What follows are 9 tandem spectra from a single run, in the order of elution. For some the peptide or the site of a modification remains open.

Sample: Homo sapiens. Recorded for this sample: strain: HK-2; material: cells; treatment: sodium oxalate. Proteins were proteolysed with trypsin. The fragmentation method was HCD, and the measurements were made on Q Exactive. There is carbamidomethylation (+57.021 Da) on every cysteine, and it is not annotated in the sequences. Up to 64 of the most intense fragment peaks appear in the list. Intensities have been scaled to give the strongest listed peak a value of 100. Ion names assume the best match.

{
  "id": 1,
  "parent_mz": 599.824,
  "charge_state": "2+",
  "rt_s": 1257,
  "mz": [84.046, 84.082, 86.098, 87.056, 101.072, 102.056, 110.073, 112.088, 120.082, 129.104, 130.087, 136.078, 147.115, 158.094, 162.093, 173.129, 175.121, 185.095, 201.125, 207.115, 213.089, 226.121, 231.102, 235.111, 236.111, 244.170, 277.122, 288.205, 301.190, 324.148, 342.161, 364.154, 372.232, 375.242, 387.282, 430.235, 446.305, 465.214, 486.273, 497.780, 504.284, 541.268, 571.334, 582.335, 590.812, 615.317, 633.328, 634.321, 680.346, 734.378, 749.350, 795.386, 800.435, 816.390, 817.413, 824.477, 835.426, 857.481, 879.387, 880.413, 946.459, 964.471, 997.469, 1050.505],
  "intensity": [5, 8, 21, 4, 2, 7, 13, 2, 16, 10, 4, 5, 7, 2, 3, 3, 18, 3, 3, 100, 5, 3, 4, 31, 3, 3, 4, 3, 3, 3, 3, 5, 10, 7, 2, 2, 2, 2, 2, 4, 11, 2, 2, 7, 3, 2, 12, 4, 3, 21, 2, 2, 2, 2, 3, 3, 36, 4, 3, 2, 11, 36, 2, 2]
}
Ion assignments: -
Putative peptide: no confident match

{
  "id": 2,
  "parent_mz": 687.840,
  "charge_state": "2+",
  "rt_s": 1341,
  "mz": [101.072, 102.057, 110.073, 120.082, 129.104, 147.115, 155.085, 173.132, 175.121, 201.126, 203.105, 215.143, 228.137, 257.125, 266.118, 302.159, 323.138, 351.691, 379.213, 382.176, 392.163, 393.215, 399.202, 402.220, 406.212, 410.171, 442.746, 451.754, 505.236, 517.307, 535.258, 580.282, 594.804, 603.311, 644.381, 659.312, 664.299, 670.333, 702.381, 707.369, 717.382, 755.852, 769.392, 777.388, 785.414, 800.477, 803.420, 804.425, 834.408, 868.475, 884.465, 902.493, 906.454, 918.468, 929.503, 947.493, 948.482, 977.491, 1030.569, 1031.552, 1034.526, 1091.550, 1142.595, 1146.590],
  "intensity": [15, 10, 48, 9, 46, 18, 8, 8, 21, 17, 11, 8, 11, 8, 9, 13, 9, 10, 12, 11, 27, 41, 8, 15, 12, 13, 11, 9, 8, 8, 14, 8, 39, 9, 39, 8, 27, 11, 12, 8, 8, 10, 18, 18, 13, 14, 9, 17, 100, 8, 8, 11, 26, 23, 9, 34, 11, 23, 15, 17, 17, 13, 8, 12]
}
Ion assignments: 175.121 = y1 +R, 406.212 = y4 +SGS, 535.258 = y5 +E, 664.299 = y6 +E, 777.388 = y7 +L, 834.408 = y8 +G, 947.493 = y9 +L, 1034.526 = y10 +S, 1091.550 = y11 +G, 594.804 = y12++ +P, 266.118 = b3-H2O, 323.138 = b4-H2O, 410.171 = b5-H2O, 580.282 = b7-H2O, 102.057 = a1
Putative peptide: EGPGSLGLEESGSR
Conf.: confident, 99%
Elemental formula: C55H91N17O24
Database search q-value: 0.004
Source protein: Nuclear inhibitor of protein phosphatase 1 (PPP1R8, Q12972)
Cleavage: one end was not made by the enzyme

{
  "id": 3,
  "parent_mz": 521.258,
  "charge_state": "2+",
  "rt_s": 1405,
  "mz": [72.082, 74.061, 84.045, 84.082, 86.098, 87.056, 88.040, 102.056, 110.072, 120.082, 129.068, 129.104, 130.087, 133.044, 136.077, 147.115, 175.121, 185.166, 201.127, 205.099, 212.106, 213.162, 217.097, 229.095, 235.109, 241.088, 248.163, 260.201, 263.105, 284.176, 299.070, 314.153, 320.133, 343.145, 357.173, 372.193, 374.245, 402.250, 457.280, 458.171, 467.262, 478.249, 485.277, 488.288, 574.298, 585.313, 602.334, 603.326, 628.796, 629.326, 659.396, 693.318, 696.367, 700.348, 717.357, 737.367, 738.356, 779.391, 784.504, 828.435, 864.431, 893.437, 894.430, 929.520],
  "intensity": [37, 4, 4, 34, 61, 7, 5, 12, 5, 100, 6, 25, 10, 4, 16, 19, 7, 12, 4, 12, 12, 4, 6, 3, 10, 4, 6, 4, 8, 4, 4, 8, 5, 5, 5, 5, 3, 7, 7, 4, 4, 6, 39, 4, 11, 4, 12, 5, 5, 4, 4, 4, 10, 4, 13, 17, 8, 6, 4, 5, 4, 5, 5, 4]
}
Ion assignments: 147.115 = y1 +K, 248.163 = y2 +T, 478.249 = y4 +TE, 779.391 = y7 +GMI, 894.430 = y8 +D, 263.105 = b2 +FD, 320.133 = b3 +G, 129.104 = y1-H2O, 130.087 = y1-NH3, 574.298 = y5-NH3, 235.109 = a2, 74.061 = imm T, 84.045 = imm E-H2O, 84.082 = imm K-NH3, 86.098 = imm L/I, 88.040 = imm D, 102.056 = imm E, 120.082 = imm F
Putative peptide: FDGMITETK
Conf.: leaning, 70%

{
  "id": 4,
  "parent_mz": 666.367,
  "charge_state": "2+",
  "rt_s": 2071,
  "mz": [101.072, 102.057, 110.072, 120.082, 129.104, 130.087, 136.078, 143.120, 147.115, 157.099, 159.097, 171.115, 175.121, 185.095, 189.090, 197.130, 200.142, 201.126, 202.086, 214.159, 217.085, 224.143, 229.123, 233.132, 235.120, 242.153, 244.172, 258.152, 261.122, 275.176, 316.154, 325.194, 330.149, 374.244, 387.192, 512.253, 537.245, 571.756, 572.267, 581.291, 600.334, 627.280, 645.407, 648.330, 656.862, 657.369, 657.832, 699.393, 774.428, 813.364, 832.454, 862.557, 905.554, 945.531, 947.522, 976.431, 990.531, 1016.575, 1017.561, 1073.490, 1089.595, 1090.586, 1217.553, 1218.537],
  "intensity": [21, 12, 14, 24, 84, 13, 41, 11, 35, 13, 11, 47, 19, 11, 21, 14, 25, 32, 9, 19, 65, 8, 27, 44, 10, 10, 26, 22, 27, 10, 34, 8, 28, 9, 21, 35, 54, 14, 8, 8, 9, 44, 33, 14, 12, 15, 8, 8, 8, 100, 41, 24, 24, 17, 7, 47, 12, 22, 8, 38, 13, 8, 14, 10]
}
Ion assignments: 147.115 = y1 +K, 275.176 = y2 +Q, 374.244 = y3 +V, 832.454 = y7, 945.531 = y8 +I, 1016.575 = y9 +A, 217.085 = b2 +SE, 316.154 = b3 +V, 387.192 = b4 +A, 129.104 = y1-H2O, 130.087 = y1-NH3, 258.152 = y2-NH3, 189.090 = a2, 101.072 = imm Q, 102.057 = imm E
Putative peptide: SEVAISEELVQK
Conf.: confident, 99%
Elemental formula: C57H98N14O22
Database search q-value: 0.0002
Source protein: Reticulon-4 (RTN4, Q9NQC3)
Cleavage: one end was not made by the enzyme

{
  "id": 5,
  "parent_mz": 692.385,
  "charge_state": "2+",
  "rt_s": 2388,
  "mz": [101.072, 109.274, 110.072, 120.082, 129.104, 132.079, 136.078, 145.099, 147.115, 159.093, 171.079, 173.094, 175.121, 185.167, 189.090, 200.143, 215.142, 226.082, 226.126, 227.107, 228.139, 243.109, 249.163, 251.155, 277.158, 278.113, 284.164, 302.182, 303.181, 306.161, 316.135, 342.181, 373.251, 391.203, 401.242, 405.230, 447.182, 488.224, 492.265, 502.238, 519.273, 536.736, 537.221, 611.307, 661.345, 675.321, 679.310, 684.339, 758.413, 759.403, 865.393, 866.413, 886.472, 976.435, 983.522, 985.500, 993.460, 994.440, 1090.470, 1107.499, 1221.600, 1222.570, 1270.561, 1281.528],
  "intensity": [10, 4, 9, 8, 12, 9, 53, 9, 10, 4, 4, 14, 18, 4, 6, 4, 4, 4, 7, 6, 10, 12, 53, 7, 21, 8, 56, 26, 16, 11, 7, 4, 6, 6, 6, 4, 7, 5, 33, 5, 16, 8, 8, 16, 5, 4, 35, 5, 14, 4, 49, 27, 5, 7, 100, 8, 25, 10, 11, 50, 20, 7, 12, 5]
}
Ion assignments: 175.121 = y1 +R, 758.413 = y7, 886.472 = y8 +Q, 983.522 = y9 +P, 492.265 = y9++, 189.090 = b2 +ST, 401.242 = b4 +LV, 171.079 = b2-H2O, 284.164 = b3-H2O, 373.251 = a4, 101.072 = imm Q
Putative peptide: STLVPQGGPVLCR
Conf.: leaning, 80%

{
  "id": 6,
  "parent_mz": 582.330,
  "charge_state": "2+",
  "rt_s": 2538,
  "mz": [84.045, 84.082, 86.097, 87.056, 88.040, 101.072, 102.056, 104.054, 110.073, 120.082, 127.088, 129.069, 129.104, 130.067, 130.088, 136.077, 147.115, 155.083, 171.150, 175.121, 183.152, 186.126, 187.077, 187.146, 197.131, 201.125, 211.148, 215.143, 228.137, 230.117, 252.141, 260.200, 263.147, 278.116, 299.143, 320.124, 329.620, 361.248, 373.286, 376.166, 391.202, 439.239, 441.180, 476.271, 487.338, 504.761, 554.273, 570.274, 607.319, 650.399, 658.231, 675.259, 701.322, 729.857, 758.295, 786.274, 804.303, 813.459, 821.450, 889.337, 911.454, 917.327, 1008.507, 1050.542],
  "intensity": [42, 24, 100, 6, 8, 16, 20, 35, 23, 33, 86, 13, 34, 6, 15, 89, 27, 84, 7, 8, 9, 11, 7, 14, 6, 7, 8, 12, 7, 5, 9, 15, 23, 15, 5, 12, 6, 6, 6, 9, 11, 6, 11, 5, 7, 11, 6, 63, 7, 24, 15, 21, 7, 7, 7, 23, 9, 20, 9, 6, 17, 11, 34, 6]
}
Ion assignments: 147.115 = y1 +K, 260.200 = y2 +L, 361.248 = y3 +T, 476.271 = y4 +D, 607.319 = y5 +M, 821.450 = y7 +TL, 1050.542 = y9 +TQ, 215.143 = b2 +IT, 129.104 = y1-H2O, 130.088 = y1-NH3, 197.131 = b2-H2O, 187.146 = a2, 84.045 = imm Q-NH3, 84.082 = imm K-NH3, 86.097 = imm L/I, 88.040 = imm D, 101.072 = imm Q, 104.054 = imm M
Putative peptide: ITQTLMDTLK
Conf.: confident, 98%
Elemental formula: C50H90N12O17S
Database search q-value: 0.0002
Source protein: Rab3 GTPase-activating protein non-catalytic subunit (RAB3GAP2, Q9H2M9)
Cleavage: one end was not made by the enzyme

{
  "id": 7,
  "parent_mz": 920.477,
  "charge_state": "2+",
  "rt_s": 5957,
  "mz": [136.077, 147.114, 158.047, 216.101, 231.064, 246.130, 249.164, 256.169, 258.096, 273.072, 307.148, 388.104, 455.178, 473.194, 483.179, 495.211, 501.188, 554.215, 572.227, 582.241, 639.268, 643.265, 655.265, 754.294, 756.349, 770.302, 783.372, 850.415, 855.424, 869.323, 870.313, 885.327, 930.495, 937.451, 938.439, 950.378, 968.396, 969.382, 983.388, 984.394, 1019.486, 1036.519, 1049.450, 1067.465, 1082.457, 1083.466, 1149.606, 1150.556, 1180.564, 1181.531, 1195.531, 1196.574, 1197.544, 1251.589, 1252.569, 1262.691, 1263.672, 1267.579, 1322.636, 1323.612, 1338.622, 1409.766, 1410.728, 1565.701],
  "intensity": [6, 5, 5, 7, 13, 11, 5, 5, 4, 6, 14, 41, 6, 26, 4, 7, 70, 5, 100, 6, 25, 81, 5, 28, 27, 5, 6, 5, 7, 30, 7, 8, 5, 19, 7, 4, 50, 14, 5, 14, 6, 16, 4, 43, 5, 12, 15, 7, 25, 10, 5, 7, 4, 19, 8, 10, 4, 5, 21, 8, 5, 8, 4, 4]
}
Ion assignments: 850.415 = y7, 937.451 = y8 +S, 1036.519 = y9 +V, 1149.606 = y10 +L, 1262.691 = y11 +L, 1409.766 = y12 +F, 216.101 = b2 +NT, 1019.486 = y9-NH3
Putative peptide: NTSQFLLVSSWDTSVR
Conf.: fairly confident, 90%
Elemental formula: C81H126N22O27
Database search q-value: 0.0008
Source protein: Mitotic checkpoint protein BUB3 (BUB3, O43684)
Cleavage: one end was not made by the enzyme

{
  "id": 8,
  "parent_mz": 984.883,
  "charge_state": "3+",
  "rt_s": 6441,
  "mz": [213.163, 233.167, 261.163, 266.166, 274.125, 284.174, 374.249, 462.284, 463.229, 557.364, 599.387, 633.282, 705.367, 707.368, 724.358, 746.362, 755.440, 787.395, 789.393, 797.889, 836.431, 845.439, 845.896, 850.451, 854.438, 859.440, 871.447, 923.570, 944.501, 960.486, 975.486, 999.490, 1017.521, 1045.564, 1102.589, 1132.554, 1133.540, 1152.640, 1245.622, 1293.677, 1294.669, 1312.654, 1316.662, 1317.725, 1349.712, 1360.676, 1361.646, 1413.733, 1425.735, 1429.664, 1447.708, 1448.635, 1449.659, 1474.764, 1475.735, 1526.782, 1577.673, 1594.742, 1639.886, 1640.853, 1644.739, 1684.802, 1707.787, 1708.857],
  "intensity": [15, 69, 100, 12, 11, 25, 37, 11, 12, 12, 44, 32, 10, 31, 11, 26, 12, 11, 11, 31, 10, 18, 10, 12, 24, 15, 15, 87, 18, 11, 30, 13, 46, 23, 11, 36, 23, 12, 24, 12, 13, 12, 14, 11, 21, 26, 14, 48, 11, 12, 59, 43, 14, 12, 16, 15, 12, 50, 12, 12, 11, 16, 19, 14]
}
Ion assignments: 599.387 = y5, 923.570 = y9, 462.284 = y9++, 1152.640 = y11 +TQ, 944.501 = b9, 1045.564 = b10 +T, 1316.662 = b13 +PSS, 1413.733 = b14 +P, 707.368 = b14++, 1526.782 = b15 +I, 1639.886 = b16 +L, 1294.669 = y12-H2O, 1317.725 = y25-NH3++
Putative peptide: KDGSTLTLQTPSSPILCTQPAGVPEILK as its M+1 isotope
Conf.: tentative, 60%

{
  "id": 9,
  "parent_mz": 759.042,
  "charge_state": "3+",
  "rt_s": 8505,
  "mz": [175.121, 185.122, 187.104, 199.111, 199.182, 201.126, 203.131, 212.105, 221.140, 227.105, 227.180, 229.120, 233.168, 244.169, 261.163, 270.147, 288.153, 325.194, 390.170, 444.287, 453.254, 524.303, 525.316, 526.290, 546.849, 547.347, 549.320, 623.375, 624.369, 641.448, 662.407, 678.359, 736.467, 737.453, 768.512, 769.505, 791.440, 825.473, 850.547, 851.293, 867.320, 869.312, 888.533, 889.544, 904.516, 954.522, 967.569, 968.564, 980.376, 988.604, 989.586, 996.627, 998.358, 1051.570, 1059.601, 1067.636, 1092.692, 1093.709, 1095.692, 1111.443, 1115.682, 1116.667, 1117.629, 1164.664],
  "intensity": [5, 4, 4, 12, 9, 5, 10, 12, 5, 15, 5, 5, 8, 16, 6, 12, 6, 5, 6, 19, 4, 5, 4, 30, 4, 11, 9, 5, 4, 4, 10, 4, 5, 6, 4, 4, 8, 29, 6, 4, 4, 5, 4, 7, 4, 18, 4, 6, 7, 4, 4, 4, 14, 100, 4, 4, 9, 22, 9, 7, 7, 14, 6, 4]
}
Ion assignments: 175.121 = y1 +R, 549.320 = y4 +NFI, 662.407 = y5 +L, 825.473 = y6 +Y, 954.522 = y7 +E, 1051.570 = y8 +P, 526.290 = y8++, 1164.664 = y9 +I, 261.163 = b2 +FI, 233.168 = a2, 199.111 = int PE-CO, 199.182 = int LI-CO, 227.105 = int PE, 227.180 = int LI, 390.170 = int PEY
Putative peptide: FIMDSCDELIPEYLNFIR
Conf.: confident, 99%
Elemental formula: C103H155N23O31S2
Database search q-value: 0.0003
Source protein: Heat shock protein HSP 90-beta (HSP90AB1, P08238)
Cleavage: one end was not made by the enzyme